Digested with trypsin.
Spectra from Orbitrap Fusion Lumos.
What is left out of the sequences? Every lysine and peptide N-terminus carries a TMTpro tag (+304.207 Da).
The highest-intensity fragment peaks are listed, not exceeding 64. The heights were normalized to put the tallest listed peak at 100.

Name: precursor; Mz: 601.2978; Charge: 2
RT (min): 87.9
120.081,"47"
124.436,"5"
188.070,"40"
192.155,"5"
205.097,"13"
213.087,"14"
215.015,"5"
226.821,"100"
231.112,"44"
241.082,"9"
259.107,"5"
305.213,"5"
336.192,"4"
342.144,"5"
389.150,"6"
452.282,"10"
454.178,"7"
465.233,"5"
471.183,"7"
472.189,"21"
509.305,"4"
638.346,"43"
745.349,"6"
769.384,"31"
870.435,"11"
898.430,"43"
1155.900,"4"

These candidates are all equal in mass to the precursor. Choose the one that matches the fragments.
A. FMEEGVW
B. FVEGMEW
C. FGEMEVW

C fits best.

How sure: 99%
Identified fragments: 205.097: y1 | 452.282: b1 | 509.305: b2 | 638.346: b3 | 769.384: b4 | 898.430: b5 | 870.435: a5 | 120.081: immonium F | 305.213: tag ion